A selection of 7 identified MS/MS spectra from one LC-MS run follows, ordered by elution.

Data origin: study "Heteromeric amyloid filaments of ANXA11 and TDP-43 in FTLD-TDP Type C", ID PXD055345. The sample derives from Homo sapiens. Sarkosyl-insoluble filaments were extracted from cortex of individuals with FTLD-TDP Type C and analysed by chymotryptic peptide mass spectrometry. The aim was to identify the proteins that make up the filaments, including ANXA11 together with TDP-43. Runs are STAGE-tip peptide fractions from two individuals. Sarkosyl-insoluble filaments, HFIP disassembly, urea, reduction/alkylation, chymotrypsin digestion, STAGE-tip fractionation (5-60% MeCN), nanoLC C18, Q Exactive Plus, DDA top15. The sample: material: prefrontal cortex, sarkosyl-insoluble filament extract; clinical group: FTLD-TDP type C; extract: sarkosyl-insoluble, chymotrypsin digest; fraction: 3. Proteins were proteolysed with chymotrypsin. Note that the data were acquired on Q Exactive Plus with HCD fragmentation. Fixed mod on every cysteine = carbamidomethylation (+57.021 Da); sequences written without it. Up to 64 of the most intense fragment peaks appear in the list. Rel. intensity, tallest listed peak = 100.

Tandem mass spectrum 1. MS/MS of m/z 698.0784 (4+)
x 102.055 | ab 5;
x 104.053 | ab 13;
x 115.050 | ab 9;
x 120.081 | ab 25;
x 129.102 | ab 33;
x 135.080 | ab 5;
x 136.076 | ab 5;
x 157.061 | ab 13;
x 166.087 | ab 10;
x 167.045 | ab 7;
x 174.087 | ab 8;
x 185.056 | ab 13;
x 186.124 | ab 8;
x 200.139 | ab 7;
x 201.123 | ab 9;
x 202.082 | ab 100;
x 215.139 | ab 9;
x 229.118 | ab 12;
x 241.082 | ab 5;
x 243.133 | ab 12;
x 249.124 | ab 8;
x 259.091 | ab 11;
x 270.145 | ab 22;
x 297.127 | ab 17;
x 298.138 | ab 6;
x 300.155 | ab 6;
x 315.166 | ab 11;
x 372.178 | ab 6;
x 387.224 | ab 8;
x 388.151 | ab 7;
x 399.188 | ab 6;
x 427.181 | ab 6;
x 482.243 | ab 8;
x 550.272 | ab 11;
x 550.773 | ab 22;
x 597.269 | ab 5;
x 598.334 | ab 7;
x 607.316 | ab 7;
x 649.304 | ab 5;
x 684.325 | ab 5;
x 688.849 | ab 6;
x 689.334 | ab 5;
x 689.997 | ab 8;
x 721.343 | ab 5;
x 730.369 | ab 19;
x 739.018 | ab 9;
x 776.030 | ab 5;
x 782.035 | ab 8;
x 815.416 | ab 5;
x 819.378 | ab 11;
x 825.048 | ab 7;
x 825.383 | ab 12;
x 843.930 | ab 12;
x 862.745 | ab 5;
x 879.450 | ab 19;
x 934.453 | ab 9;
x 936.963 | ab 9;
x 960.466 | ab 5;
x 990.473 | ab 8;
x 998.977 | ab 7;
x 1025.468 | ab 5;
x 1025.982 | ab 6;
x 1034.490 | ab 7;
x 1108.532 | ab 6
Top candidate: SNIEEFAEGSKINASKNQQDDGKMF selected as M+2 - 99%
Cleavages seen: 11 of 24
Species: Homo sapiens
Precursor neutral mass: 2788.284 Da (M+2 peak)
Residues the ladder does not order: S1-N2, G9-D20, G22-K23
Interpreted peaks: 102.055: immonium E, 104.053: immonium M, 120.081: immonium F, 166.087: y1, 174.087: a2, 185.056: b2-NH3, 186.124: int GK, 202.082: b2, 215.139: int IE-CO, 241.082: int EE-H2O, 243.133: int IE, 259.091: int EE, 297.127: y2, 298.138: b3-NH3, 315.166: b3, 372.178: int IEE, 427.181: b4-NH3, 482.243: y4, 597.269: y5, 689.997: y19+++, 739.018: y20+++, 782.035: y21+++, 825.048: y22+++, 825.383: y22+++ isotope, 862.745: y23+++, 934.453: y17++, 998.977: y18++, 1025.982: y19-NH3++, 1034.490: y19++

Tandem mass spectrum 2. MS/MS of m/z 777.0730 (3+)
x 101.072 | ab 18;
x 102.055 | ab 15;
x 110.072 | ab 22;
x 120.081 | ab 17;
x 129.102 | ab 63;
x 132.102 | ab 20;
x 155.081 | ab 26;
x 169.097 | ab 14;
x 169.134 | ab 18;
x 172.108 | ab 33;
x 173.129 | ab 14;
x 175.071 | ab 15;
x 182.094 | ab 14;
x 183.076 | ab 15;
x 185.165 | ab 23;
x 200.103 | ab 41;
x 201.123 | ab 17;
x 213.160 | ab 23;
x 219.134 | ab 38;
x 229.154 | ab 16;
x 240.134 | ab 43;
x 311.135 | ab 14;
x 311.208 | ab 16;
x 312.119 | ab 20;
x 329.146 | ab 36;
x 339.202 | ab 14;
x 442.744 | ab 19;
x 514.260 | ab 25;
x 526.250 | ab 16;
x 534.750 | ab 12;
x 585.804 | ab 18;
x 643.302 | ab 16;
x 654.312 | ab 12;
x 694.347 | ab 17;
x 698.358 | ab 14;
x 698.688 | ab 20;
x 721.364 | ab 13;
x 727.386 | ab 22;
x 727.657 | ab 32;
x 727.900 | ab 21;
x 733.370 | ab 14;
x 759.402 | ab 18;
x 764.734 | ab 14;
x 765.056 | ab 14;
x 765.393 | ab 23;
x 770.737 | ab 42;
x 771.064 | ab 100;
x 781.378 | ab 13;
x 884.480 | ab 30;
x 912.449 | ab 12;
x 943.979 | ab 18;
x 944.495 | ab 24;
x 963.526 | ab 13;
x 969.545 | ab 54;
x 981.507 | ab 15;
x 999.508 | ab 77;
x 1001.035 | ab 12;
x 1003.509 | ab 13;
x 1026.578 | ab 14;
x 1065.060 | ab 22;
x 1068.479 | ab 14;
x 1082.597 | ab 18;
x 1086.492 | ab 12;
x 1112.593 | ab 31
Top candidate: QAELTEKESSLIDLKEHASSL selected as M+1 - 99%
Cleavages seen: 10 of 20
Species: Homo sapiens
Precursor neutral mass: 2328.197 Da (M+1 peak)
Residues the ladder does not order: Q1-A2, T5-L11, L14-K15, H17-S19
Interpreted peaks: 101.072: a1, 102.055: immonium E, 110.072: immonium H, 132.102: y1, 172.108: a2, 175.071: int SS, 182.094: b2-H2O, 183.076: b2-NH3, 200.103: b2, 201.123: y2-H2O, 219.134: y2, 311.135: b3-H2O, 312.119: b3-NH3, 329.146: b3, 442.744: y8++, 514.260: y5, 526.250: b5-NH3, 643.302: y6, 654.312: b6-H2O, 770.737: precursor-H2O+++, 771.064: precursor-NH3+++, 884.480: y8, 943.979: y17++, 981.507: y9-H2O, 999.508: y9, 1003.509: b18-NH3++, 1065.060: y19++, 1086.492: b10-NH3, 1112.593: y10

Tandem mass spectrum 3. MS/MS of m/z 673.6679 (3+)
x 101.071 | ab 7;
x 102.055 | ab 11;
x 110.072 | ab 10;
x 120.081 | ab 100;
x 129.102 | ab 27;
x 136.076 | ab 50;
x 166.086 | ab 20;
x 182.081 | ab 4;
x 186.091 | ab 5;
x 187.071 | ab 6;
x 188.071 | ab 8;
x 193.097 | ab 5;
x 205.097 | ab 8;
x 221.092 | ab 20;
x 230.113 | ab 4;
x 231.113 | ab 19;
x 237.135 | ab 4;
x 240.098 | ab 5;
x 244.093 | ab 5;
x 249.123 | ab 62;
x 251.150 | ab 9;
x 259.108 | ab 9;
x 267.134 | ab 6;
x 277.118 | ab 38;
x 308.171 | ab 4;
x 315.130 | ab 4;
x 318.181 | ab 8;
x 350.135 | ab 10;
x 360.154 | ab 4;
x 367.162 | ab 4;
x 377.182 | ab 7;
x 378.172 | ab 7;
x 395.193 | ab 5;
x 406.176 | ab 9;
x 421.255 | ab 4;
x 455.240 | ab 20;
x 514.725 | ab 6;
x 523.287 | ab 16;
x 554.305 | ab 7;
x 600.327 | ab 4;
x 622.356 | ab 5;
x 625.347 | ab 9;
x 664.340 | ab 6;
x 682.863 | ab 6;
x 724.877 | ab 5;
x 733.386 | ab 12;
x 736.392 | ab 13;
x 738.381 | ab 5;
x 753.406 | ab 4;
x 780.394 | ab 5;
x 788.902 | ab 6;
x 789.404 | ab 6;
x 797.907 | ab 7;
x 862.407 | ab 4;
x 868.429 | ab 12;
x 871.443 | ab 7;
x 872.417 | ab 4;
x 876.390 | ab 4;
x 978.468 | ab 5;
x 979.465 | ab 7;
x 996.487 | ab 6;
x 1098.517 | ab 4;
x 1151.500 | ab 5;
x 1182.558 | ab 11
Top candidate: EFFETSAKDNINVKQTF selected as M+1 - 99%
Cleavages seen: 10 of 16
Species: Homo sapiens
Precursor neutral mass: 2017.982 Da (M+1 peak)
Residues the ladder does not order: E1-F2, S6-I11
Interpreted peaks: 101.071: immonium Q, 102.055: a1, 120.081: immonium F, 166.086: y1, 230.113: int QT, 249.123: a2, 259.108: b2-H2O, 267.134: y2, 277.118: b2, 377.182: y3-H2O, 395.193: y3, 406.176: b3-H2O, 523.287: y4, 622.356: y5, 682.863: y12++, 724.877: y13-NH3++, 733.386: y13++, 736.392: y6, 788.902: y14-H2O++, 789.404: y14-H2O++ isotope, 797.907: y14++, 871.443: y15++, 1151.500: b10-H2O

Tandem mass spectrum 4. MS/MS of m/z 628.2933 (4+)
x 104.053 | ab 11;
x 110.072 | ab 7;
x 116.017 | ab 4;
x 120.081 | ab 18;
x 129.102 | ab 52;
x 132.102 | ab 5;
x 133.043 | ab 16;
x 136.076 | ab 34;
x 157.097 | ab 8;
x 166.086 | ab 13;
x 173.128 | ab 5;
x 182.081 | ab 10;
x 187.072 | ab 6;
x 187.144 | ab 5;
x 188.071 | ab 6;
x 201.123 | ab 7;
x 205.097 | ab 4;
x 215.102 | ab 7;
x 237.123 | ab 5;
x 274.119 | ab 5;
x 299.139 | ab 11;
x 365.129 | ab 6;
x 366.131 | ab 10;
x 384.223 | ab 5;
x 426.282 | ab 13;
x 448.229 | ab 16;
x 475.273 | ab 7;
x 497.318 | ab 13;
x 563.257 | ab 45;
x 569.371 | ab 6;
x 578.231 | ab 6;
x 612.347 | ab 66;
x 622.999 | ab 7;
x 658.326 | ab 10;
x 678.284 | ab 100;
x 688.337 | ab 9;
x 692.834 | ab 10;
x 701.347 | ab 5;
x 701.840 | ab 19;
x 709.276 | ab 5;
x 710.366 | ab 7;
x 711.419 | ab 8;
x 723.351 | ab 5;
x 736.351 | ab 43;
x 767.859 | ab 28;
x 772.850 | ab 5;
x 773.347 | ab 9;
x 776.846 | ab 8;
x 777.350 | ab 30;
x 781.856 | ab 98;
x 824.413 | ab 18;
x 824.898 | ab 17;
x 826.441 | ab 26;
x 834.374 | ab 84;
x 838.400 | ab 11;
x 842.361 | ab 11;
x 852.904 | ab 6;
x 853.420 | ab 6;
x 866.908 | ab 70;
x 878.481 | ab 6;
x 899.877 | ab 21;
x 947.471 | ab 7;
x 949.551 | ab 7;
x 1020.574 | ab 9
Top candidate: RIGVADVDMSRDSCIGVDDRSW selected as M+1 - 99%
Cleavages seen: 15 of 21
Species: Homo sapiens
Precursor neutral mass: 2509.144 Da (M+1 peak)
Residues the ladder does not order: R1-V4, S10-D12, R20-S21
Interpreted peaks: 104.053: immonium M, 129.102: int GV-CO, 133.043: immonium C(cam), 157.097: int GV, 187.072: int AD, 205.097: y1, 215.102: int DV, 274.119: y2-H2O, 426.282: b4, 448.229: y3, 497.318: b5, 563.257: y4, 612.347: b6, 658.326: b12++, 678.284: y5, 692.834: b13-H2O++, 701.840: b13++, 711.419: b7, 772.850: b14-H2O++, 773.347: b14-NH3++, 776.846: y13++, 777.350: y6, 781.856: b14++, 826.441: b8, 834.374: y7, 838.400: b15++, 842.361: y14++, 866.908: b16++, 899.877: y15++

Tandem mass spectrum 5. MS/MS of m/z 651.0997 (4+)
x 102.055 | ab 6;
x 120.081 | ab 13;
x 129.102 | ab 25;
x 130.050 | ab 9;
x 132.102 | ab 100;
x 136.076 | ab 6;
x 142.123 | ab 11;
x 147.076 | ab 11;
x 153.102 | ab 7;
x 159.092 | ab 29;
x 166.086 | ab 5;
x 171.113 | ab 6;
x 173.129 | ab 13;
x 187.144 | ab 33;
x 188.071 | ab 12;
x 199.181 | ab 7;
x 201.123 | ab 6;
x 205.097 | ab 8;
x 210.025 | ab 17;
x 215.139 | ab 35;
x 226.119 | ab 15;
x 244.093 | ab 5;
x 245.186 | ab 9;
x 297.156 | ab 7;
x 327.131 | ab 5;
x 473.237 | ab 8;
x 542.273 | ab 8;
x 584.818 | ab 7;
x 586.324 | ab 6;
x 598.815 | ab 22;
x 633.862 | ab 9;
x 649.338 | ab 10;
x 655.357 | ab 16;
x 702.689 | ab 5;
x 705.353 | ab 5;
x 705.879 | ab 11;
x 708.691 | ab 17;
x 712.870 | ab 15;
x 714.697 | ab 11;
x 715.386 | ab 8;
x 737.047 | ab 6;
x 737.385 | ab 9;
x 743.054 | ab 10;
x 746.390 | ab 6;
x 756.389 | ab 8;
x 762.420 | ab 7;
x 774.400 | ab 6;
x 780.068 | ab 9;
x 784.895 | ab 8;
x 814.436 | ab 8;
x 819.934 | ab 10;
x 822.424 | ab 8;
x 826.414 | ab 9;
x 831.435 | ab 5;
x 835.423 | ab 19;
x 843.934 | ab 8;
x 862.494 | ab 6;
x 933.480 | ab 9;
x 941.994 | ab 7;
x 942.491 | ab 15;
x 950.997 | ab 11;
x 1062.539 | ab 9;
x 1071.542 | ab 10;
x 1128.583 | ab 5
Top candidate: ITPQAKERVCNLIDSGTKEGASIL selected as M+1 - 90%
Cleavages seen: 8 of 23
Species: Homo sapiens
Precursor neutral mass: 2600.370 Da (M+1 peak)
Residues the ladder does not order: I1-T2, P3-N11, S15-T17, K18-S22
Interpreted peaks: 102.055: immonium E, 132.102: y1, 187.144: a2, 215.139: b2, 245.186: y2, 297.156: int PQA, 649.338: b11++, 705.879: b12++, 762.420: b13++, 819.934: b14++, 933.480: b17-H2O++, 942.491: b17++, 1062.539: b19-NH3++

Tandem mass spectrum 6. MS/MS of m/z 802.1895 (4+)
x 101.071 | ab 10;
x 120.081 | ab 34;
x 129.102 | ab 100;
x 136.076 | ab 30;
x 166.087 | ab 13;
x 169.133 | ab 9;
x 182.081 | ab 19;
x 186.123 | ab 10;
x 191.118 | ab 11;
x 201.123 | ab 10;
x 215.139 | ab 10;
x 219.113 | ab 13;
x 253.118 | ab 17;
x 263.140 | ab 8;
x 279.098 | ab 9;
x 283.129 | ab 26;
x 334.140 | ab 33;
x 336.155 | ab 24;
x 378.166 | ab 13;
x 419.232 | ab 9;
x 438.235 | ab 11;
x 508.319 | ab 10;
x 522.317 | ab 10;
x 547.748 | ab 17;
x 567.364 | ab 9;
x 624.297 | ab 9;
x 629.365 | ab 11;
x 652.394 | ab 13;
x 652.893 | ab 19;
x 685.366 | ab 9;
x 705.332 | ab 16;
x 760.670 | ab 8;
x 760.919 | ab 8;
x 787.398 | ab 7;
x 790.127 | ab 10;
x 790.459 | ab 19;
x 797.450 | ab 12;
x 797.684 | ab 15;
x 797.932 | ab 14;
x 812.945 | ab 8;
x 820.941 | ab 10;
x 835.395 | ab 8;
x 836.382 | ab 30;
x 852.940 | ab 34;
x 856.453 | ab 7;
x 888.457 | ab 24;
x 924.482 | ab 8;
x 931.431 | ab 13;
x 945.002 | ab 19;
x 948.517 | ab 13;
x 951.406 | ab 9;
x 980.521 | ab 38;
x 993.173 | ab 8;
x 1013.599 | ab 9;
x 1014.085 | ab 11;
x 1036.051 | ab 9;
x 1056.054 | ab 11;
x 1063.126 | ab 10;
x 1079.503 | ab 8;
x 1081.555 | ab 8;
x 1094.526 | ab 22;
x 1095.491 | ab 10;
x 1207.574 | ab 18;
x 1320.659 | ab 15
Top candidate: KTVKQPVYVVDVSKGIVNAVKDPDAN(deam)GKSF selected as M+2 - 90%
Cleavages seen: 11 of 29
Species: Homo sapiens
Precursor neutral mass: 3204.729 Da (M+2 peak)
Residues the ladder does not order: K1-V9, V10-D11, S13-A19, P23-D24, A25-N26, G27-K28
Interpreted peaks: 101.071: immonium Q, 120.081: immonium F, 136.076: immonium Y, 166.087: y1, 253.118: y2, 438.235: y4, 522.317: b9++, 567.364: b5-H2O, 624.297: y6, 629.365: b11++, 790.127: b22+++, 790.459: b22+++ isotope, 836.382: y8, 924.482: y18++, 951.406: y9, 1013.599: b19++, 1063.126: b20++, 1079.503: y10

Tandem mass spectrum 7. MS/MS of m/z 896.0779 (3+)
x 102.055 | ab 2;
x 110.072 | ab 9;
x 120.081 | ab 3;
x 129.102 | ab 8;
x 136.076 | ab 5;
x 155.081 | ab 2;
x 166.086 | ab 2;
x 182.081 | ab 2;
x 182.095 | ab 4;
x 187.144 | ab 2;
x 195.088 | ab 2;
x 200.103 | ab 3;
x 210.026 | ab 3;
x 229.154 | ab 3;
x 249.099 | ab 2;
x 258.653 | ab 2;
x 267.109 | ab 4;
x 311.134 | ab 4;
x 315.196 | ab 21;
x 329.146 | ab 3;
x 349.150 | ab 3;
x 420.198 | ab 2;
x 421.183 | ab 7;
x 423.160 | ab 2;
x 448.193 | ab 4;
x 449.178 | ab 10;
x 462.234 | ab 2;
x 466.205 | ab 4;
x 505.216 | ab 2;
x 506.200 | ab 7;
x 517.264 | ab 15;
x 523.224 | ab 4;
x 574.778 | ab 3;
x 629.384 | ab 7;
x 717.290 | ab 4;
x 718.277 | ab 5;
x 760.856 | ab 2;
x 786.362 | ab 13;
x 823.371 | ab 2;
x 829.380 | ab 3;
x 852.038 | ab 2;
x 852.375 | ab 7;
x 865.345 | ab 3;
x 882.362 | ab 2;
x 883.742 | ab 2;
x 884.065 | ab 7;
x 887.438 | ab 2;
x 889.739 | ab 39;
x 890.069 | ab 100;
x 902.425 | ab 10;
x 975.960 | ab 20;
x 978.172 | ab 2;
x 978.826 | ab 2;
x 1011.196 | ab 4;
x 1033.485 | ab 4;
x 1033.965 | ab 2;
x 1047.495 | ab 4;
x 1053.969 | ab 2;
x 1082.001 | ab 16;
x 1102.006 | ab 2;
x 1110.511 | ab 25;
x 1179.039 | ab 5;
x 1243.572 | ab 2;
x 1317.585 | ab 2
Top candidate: QAEHGPDFPWSVGEDMSADGRRQL selected as M+1 - 90%
Cleavages seen: 10 of 23
Species: Homo sapiens
Precursor neutral mass: 2685.212 Da (M+1 peak)
Residues the ladder does not order: Q1-A2, P6-D7, P9-W10, S11-E14, M16-D19, G20-L24
Interpreted peaks: 102.055: immonium E, 110.072: immonium H, 120.081: immonium F, 155.081: int GP, 182.095: b2-H2O, 195.088: int HG, 200.103: b2, 249.099: int EH-H2O, 267.109: int EH, 311.134: b3-H2O, 315.196: y5++, 329.146: b3, 421.183: int EHGP, 448.193: b4-H2O, 449.178: b4-NH3, 466.205: b4, 505.216: b5-H2O, 506.200: b5-NH3, 517.264: y9++, 523.224: b5, 574.778: y10++, 629.384: y5, 717.290: b7-H2O, 718.277: b7-NH3, 760.856: y14++, 786.362: y21+++, 829.380: y22+++, 865.345: b8-NH3, 889.739: precursor-H2O+++, 890.069: precursor-NH3+++, 902.425: y16++, 975.960: y17++, 1082.001: y19++, 1102.006: y20-NH3++, 1110.511: y20++, 1179.039: y21++, 1243.572: y22++, 1317.585: y12-NH3